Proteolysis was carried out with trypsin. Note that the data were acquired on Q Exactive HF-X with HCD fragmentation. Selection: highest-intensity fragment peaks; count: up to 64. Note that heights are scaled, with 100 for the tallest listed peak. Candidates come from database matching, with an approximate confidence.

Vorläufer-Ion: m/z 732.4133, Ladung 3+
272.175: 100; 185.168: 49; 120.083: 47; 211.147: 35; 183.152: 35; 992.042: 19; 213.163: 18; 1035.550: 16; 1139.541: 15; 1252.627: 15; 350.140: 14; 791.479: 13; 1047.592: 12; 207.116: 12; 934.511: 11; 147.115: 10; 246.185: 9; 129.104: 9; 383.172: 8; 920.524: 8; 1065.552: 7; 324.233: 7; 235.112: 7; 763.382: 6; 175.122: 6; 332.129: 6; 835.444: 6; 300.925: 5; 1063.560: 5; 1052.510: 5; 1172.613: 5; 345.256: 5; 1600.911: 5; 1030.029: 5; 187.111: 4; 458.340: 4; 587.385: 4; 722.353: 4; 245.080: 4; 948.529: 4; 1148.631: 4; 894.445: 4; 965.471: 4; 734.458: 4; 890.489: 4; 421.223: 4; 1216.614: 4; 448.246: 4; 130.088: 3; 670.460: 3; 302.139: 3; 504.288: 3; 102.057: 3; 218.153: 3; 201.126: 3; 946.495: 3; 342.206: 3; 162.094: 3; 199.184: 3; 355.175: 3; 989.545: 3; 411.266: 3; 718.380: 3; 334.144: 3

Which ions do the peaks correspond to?
102.057 imm. E | 120.083 imm. F | 129.104 y1-H2O | 130.088 y1-NH3 | 147.115 y1 | 185.168 a2 | 213.163 b2 | 246.185 y2 | 334.144 int EGF | 342.206 int LLD | 345.256 y3 | 383.172 int TGSH | 458.340 y4 | 587.385 y5 | 734.458 y6 | 791.479 y7 | 920.524 y8 | 934.511 b9 | 992.042 y18++ | 1035.550 y9 | 1047.592 b10 | 1148.631 y10 | 1600.911 y14

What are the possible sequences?
VITGSHPIELLDEGFELVVK
Reliability: secure